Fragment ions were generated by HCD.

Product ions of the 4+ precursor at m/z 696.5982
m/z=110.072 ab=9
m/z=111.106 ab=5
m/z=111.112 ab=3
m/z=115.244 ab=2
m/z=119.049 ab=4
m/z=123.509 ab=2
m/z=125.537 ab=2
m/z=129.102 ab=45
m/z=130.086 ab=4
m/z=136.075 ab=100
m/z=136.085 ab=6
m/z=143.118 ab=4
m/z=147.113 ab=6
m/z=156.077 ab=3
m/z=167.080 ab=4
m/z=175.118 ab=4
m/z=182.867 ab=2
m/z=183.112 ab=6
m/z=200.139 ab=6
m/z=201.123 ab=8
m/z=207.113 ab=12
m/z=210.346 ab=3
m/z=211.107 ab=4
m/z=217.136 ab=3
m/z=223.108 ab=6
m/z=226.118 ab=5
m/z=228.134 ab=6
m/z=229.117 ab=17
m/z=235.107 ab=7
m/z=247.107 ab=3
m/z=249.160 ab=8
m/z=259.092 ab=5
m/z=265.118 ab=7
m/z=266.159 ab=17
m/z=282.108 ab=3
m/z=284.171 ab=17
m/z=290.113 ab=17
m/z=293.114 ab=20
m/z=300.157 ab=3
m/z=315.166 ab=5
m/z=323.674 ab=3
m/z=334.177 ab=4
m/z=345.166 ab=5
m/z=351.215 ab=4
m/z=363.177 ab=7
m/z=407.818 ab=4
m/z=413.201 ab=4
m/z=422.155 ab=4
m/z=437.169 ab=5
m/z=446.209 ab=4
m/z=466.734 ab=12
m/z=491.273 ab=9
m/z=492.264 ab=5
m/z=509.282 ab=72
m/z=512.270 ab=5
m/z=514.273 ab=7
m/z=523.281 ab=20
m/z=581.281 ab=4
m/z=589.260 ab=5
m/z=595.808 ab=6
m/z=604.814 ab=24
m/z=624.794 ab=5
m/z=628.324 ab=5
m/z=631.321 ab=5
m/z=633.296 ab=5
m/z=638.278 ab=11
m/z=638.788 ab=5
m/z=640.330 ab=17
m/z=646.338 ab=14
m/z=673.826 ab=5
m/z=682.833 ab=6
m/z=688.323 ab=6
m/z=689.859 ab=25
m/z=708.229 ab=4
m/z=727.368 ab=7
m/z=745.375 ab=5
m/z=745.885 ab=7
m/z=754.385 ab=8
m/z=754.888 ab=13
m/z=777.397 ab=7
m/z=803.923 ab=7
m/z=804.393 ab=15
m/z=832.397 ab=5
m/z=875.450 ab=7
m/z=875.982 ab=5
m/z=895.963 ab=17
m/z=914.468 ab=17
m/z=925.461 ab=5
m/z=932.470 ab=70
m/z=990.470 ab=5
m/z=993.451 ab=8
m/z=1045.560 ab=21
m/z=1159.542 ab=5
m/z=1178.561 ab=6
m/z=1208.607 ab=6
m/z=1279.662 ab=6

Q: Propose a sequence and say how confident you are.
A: GSYEELAKDPSVEVAYIGTQHPQHK [99%]

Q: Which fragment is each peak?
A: 110.072 [immonium H], 129.102 [y1-H2O], 130.086 [y1-NH3], 136.075 [immonium Y], 147.113 [y1], 200.139 [internal AK], 201.123 [internal VE-CO], 207.113 [internal AY-CO], 211.107 [internal VE-H2O], 226.118 [internal PQ], 229.117 [internal VE], 235.107 [internal AY], 259.092 [internal EE], 265.118 [internal YE-CO], 266.159 [y2-H2O], 284.171 [y2], 290.113 [b3-H2O], 293.114 [internal YE], 300.157 [internal EVA], 315.166 [y5-NH3++], 323.674 [y5++], 334.177 [internal VAY], 363.177 [internal QHP], 413.201 [internal PSVE], 422.155 [internal YEE], 437.169 [b4], 466.734 [y8++], 491.273 [y4-H2O], 492.264 [y4-NH3], 509.282 [y4], 512.270 [internal PSVEV], 514.273 [y9-H2O++], 523.281 [y9++], 595.808 [y10-H2O++], 604.814 [y10++], 631.321 [y11-H2O++], 640.330 [y11++], 646.338 [y5], 689.859 [y12++], 745.375 [y13-H2O++], 745.885 [y13-NH3++], 754.385 [y13++], 754.888 [y13++ M+1], 803.923 [y14++], 875.450 [y7], 895.963 [y16++], 914.468 [y8-H2O], 932.470 [y8], 993.451 [b9], 1045.560 [y9], 1159.542 [b11-H2O], 1208.607 [y10], 1279.662 [y11]

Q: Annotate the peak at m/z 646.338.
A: The peak at m/z 646.338 is the ion y5, which here means the last 5 residues (HPQHK), charge 1+.

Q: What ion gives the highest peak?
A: That's immonium Y at m/z 136.075, in other words the immonium ion of tyrosine.